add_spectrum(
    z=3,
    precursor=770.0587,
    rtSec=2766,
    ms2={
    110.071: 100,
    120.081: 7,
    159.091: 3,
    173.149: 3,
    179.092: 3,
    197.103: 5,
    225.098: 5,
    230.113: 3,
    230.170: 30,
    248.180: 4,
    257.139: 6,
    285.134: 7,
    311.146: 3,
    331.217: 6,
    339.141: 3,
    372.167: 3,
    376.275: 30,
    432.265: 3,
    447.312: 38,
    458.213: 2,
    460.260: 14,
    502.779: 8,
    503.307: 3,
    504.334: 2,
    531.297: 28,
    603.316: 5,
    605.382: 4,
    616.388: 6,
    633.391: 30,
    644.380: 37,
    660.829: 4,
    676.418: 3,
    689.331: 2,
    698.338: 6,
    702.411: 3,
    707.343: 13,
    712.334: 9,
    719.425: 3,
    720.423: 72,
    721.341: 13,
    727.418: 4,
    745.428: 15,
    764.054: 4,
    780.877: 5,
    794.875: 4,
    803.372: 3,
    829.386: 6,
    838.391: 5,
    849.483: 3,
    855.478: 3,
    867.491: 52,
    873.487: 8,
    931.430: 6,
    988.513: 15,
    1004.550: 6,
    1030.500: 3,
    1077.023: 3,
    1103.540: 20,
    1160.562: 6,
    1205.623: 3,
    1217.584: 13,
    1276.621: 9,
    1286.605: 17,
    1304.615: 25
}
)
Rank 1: [+229.1629]-TEAITQDN[+0.9840]GGSHFSWAK[+229.1629]
Match probability: 99%
Modifications: a TMT 6/10/11-plex tag on the N-terminus, deamidation on N8 and a TMT 6/10/11-plex tag on K17 | Precursor error: +0.2 ppm | Share of listed intensity explained: 92% | Cleavages seen: 16 of 16 | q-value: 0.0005 | Species: Mus musculus | Observed mass: 2307.154 Da | Residues the ladder does not order: none
Marked peaks:
110.071 → imm. H
120.081 → imm. F
159.091 → imm. W
197.103 → internal-SH-28
225.098 → internal-SH
230.113 → internal-TQ
230.170 → intact tag
257.139 → internal-HF-28
285.134 → internal-HF
331.217 → b1
339.141 → internal-GGSH
372.167 → internal-SHF
376.275 → y1
432.265 → a2
447.312 → y2
460.260 → b2
502.779 → y6^2+
503.307 → a3
531.297 → b3
603.316 → y9^2+
616.388 → a4
633.391 → y3
644.380 → b4
660.829 → y10^2+
702.411 → y4-18
712.334 → b12-18^2+
720.423 → y4
721.341 → b12^2+
727.418 → b5-18
745.428 → b5
764.054 → precursor-18^3+
794.875 → b13^2+
829.386 → b14-18^2+
838.391 → b14^2+
849.483 → y5-18
855.478 → b6-18
867.491 → y5
873.487 → b6
931.430 → b15^2+
988.513 → b7
1004.550 → y6
1103.540 → b8
1160.562 → b9
1205.623 → y9
1217.584 → b10
1276.621 → a11
1286.605 → b11-18
1304.615 → b11

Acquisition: Taxon: Mus musculus. Conditions of this sample: strain: C57BL/6N; sex: male and female mixed in TMT set. The enzyme used for digestion was trypsin. Acquired on Orbitrap Exploris 240 with HCD.